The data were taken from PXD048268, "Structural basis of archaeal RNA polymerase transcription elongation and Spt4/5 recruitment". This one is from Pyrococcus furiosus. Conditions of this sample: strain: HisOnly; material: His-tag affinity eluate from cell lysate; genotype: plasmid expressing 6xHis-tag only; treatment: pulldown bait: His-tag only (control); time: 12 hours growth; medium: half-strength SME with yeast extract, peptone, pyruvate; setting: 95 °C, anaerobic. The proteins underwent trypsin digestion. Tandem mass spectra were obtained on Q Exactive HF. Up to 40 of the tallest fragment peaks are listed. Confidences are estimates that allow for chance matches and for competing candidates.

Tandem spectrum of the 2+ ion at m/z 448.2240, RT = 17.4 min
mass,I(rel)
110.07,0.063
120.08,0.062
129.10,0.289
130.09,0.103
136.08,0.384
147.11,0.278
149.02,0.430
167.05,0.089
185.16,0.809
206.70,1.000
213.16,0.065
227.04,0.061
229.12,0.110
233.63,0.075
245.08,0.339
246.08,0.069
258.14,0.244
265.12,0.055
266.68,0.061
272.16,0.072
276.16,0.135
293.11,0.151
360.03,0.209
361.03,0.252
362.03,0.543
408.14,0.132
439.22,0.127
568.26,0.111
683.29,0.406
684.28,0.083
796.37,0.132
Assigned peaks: {"y1": 147.11, "y2": 276.16, "y3": 439.22, "y4": 568.26, "y5": 683.29, "y6": 796.37, "b2": 213.16, "y1-H2O": 129.10, "y1-NH3": 130.09, "y2-H2O": 258.14, "a2": 185.16, "int LD": 229.12, "int DE": 245.08, "int EY-CO": 265.12, "int EY": 293.11, "int DEY": 408.14, "immonium Y": 136.08}
Peptide: VLDEYEK, probability 99%
Mods: none | Formula: C40H62N8O15 | Calculated monoisotopic mass: 894.4335 Da | Intensity explained: 56% | Backbone bonds with an ion: 6 of 6 | Organism: Pyrococcus furiosus | Order not fixed by the main ion series: none